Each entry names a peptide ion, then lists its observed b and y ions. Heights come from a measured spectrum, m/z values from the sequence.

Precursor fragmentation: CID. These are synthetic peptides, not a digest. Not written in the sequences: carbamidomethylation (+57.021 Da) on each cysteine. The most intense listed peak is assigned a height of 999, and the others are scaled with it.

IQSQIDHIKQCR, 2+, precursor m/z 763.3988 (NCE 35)
[242.150]=57 <b2>
[329.182]=60 <b3>
[335.150]=117 <y2>
[411.709]=17 <b7^2+>
[421.227]=9 <y6^2+>
[457.241]=78 <b4>
[463.208]=320 <y3>
[532.298]=9 <b9^2+>
[535.282]=80 <y8^2+>
[570.325]=77 <b5>
[591.303]=657 <y4>
[596.328]=30 <b10^2+>
[599.311]=113 <y9^2+>
[642.828]=731 <y10^2+>
[676.343]=60 <b11^2+>
[685.352]=262 <b6>
[704.387]=290 <y5>
[706.857]=102 <y11^2+>
[822.410]=185 <b7>
[841.446]=999 <y6>
[935.495]=408 <b8>
[956.473]=507 <y7>
[1063.589]=177 <b9>
[1069.557]=217 <y8>
[1191.648]=31 <b10>
[1197.616]=34 <y9>
[1284.648]=242 <y10>
[1351.679]=85 <b11>
[1412.706]=2 <y11>

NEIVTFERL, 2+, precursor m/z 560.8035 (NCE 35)
[244.093]=351 <b2>
[288.203]=76 <y2>
[333.184]=3 <y5^2+>
[357.177]=856 <b3>
[382.719]=8 <y6^2+>
[417.246]=145 <y3>
[439.261]=78 <y7^2+>
[456.245]=367 <b4>
[495.256]=523 <b8^2+>
[503.782]=29 <y8^2+>
[564.314]=41 <y4>
[665.362]=771 <y5>
[704.361]=32 <b6>
[764.430]=999 <y6>
[833.404]=30 <b7>
[877.514]=484 <y7>
[989.505]=22 <b8>
[1006.557]=3 <y8>

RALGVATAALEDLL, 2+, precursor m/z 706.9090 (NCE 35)
[228.146]=7 <b2>
[245.186]=63 <y2>
[335.206]=2 <b7^2+>
[341.230]=34 <b3>
[360.213]=29 <y3>
[370.724]=19 <b8^2+>
[398.251]=12 <b4>
[406.243]=40 <b9^2+>
[462.785]=82 <b10^2+>
[489.255]=88 <y4>
[497.319]=168 <b5>
[527.306]=84 <b11^2+>
[568.357]=123 <b6>
[584.820]=999 <b12^2+>
[602.340]=126 <y5>
[641.362]=670 <b13^2+>
[669.404]=138 <b7>
[673.377]=133 <y6>
[740.441]=182 <b8>
[744.414]=45 <y7>
[811.478]=253 <b9>
[845.461]=71 <y8>
[916.499]=104 <y9>
[924.562]=284 <b10>
[1015.567]=8 <y10>
[1053.605]=166 <b11>
[1072.589]=29 <y11>
[1168.632]=274 <b12>
[1185.672]=28 <y12>
[1256.710]=1 <y13>
[1281.716]=16 <b13>

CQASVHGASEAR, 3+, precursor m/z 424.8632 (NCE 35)
[175.119]=55 <y1>
[188.103]=2 <y3^2+>
[246.156]=292 <y2>
[267.138]=5 <y5^2+>
[289.096]=144 <b2>
[342.150]=165 <b6^2+>
[360.134]=60 <b3>
[364.178]=197 <y7^2+>
[370.661]=97 <b7^2+>
[375.199]=46 <y3>
[406.179]=86 <b8^2+>
[413.712]=730 <y8^2+>
[449.695]=11 <b9^2+>
[457.228]=304 <y9^2+>
[462.231]=74 <y4>
[492.746]=999 <y10^2+>
[514.217]=162 <b10^2+>
[533.268]=64 <y5>
[546.234]=26 <b5>
[549.735]=68 <b11^2+>
[556.776]=58 <y11^2+>
[590.289]=252 <y6>
[683.293]=5 <b6>
[727.348]=14 <y7>
[740.314]=6 <b7>
[811.352]=8 <b8>
[913.449]=1 <y9>

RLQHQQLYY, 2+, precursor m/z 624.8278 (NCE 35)
[182.081]=3 <y1>
[268.159]=3 <b4^2+>
[270.192]=10 <b2>
[332.188]=54 <b5^2+>
[345.145]=119 <y2>
[396.217]=591 <b6^2+>
[398.251]=62 <b3>
[426.206]=2 <y6^2+>
[452.759]=999 <b7^2+>
[458.229]=12 <y3>
[490.235]=1 <y7^2+>
[534.291]=786 <b8^2+>
[535.310]=149 <b4>
[586.287]=25 <y4>
[663.369]=132 <b5>
[714.346]=20 <y5>
[791.427]=116 <b6>
[851.405]=41 <y6>
[904.511]=202 <b7>
[979.463]=3 <y7>
[1067.574]=7 <b8>
[1092.547]=1 <y8>

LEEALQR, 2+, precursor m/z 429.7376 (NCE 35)
[175.119]=25 <y1>
[243.134]=469 <b2>
[244.153]=42 <y4^2+>
[303.178]=80 <y2>
[308.674]=7 <y5^2+>
[372.177]=99 <b3>
[373.196]=31 <y6^2+>
[416.262]=109 <y3>
[443.214]=51 <b4>
[487.299]=179 <y4>
[556.298]=41 <b5>
[616.341]=999 <y5>
[684.356]=19 <b6>
[745.384]=67 <y6>

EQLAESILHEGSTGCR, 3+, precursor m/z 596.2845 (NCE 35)
[175.119]=5 <y1>
[247.113]=42 <y4^2+>
[258.108]=48 <b2>
[290.629]=12 <y5^2+>
[319.140]=2 <y6^2+>
[335.150]=26 <y2>
[371.193]=44 <b3>
[383.661]=9 <y7^2+>
[392.171]=135 <y3>
[442.230]=24 <b4>
[452.191]=330 <y8^2+>
[493.219]=101 <y4>
[508.733]=457 <y9^2+>
[565.275]=256 <y10^2+>
[571.272]=28 <b5>
[580.251]=118 <y5>
[604.301]=8 <b11^2+>
[608.791]=872 <y11^2+>
[637.272]=87 <y6>
[647.817]=21 <b12^2+>
[673.312]=868 <y12^2+>
[698.341]=1 <b13^2+>
[708.830]=999 <y13^2+>
[726.852]=447 <b14^2+>
[765.372]=787 <y14^2+>
[766.315]=176 <y7>
[806.867]=10 <b15^2+>
[829.402]=17 <y15^2+>
[884.472]=1 <b8>
[903.374]=9 <y8>
[1016.458]=7 <y9>
[1021.531]=5 <b9>